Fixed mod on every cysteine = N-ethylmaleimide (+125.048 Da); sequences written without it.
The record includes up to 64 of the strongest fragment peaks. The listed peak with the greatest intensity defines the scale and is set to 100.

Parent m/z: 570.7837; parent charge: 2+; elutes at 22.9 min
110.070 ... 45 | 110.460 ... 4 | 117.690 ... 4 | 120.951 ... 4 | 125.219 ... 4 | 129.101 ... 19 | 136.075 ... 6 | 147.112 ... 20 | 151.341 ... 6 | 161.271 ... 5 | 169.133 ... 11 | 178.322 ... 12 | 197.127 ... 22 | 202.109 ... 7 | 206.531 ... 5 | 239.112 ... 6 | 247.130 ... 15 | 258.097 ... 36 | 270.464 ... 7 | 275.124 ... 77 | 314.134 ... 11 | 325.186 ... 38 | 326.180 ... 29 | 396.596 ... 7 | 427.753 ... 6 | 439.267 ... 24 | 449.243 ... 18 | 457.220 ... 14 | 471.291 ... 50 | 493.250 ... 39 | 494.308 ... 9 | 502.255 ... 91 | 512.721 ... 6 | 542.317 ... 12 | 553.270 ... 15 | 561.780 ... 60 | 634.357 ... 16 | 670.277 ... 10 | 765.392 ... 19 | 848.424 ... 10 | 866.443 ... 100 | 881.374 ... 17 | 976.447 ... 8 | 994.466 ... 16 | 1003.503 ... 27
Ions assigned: immonium H = 110.07, y1-H2O = 129.10, immonium Y = 136.08, y1 = 147.11, int(HT) = 239.11, a2 = 247.13, b2 = 275.12, int(PGGL) = 325.19, y5 = 471.29, y9-H2O++ = 493.25, y9++ = 502.26, precursor-H2O++ = 561.78, y6 = 634.36, b5 = 670.28, y7 = 765.39, y8-H2O = 848.42, y8 = 866.44, b8 = 881.37, b9-H2O = 976.45, b9 = 994.47, y9 = 1003.50
Best hit: HHTMYPGGLK, high, 95%
Mods: none
Chemical formula: C51H77N15O13S
Backbone bonds with an ion: 7 of 9
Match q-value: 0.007
Neutral mass: 1139.553 Da
Residues whose order the peaks leave open: P6-G8

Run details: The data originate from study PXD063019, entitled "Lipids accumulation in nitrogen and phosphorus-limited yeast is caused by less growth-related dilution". Species listed for the study: Yarrowia lipolytica and Rhodotorula toruloides. Sample details: strain: IFO0880; material: cells; method: label-free data-dependent acquisition, Orbitrap Fusion Lumos. Proteins were cut into peptides with trypsin. The peptide ions were fragmented by HCD.